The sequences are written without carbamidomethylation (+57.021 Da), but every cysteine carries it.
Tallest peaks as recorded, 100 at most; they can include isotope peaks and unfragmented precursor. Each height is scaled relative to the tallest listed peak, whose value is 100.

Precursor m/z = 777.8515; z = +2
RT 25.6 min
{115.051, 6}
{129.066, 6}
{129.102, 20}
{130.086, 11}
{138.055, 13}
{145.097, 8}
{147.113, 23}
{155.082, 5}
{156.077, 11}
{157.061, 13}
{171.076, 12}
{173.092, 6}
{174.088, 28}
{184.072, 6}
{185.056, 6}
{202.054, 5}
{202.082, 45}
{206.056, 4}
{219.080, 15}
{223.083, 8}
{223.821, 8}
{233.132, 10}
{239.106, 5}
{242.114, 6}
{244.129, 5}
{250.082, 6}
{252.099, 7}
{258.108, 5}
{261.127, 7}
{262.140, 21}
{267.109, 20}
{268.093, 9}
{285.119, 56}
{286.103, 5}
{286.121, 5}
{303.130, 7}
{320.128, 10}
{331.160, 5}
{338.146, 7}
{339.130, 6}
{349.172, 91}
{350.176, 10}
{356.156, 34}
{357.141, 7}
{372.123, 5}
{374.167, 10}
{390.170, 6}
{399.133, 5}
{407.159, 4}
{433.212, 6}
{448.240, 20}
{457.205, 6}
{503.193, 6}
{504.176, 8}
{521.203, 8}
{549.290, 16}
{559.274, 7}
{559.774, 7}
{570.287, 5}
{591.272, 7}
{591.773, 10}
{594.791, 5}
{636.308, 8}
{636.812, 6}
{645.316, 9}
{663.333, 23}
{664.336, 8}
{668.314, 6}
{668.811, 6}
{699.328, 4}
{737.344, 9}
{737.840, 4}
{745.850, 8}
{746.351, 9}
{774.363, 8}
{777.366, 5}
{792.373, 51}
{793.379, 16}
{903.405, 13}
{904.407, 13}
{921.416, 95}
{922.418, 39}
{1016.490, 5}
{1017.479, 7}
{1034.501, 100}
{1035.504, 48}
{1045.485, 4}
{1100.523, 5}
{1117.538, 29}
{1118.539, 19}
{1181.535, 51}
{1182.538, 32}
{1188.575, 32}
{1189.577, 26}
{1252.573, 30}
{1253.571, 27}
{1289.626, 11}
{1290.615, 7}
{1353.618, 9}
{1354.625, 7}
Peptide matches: {"NSTAM[+15.9949]LEENTVSDK": "very strong"}
Chemical formula: C61H103N17O28S; Theoretical neutral mass: 1553.6879 Da; Mass error: +0.3 ppm; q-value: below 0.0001; Neutral mass: 1553.688 Da
Fragment matches: y1-H2O 129.102, y1-NH3 130.086, internal TA-CO 145.097, y1 147.113, internal TA-H2O 155.082, internal TA 173.092, a2 174.088, b2-H2O 184.072, b2-NH3 185.056, b2 202.082, internal AM[+15.9949] 219.080, internal M[+15.9949]L-CO 233.132, y2-H2O 244.129, internal M[+15.9949]L 261.127, y2 262.140, b3-H2O 285.119, b3-NH3 286.103, b3-H2O isotope 286.121, b3 303.130, internal TAM[+15.9949] 320.128, y3-H2O 331.160, y3 349.172, y3 isotope 350.176, b4-H2O 356.156, b4-NH3 357.141, b4 374.167, internal M[+15.9949]LE 390.170, internal STAM[+15.9949] 407.159, internal TAM[+15.9949]L 433.212, y4 448.240, b5-CH4SO 457.205, b5-H2O 503.193, b5-NH3 504.176, b5 521.203, y5 549.290, y10-CH4SO++ 559.274, y10-CH4SO++ isotope 559.774, b6-CH4SO 570.287, y10++ 591.272, y10++ isotope 591.773, y6-H2O 645.316, y6 663.333, y6 isotope 664.336, y12-H2O++ 668.314, y12-H2O++ isotope 668.811, b7-CH4SO 699.328, precursor-CH4SO++ 745.850, precursor-CH4SO++ isotope 746.351, y7-H2O 774.363, y7 792.373, y7 isotope 793.379, y8-H2O 903.405, y8-H2O isotope 904.407, y8 921.416, y8 isotope 922.418, y9-H2O 1016.490, y9-NH3 1017.479, y9 1034.501, y9 isotope 1035.504, y10-CH4SO 1117.538, y10-CH4SO isotope 1118.539, y10 1181.535, y10 isotope 1182.538, y11-CH4SO 1188.575, y11-CH4SO isotope 1189.577, y11 1252.573, y11 isotope 1253.571, y12-CH4SO 1289.626, y12 1353.618, y12 isotope 1354.625

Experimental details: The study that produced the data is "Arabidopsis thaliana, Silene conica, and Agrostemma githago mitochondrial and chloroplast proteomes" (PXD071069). The sample: organism: Arabidopsis thaliana; strain: Col-0; material: purified chloroplasts from rosette leaves; time: about 9 weeks after sowing; medium: potting mix, short day (10 h light); extract: PreOmics iST lysis, S-trap tryptic digest. The protein sample was treated with trypsin for digestion. The instrument was Q Exactive HF, and the fragmentation method was HCD.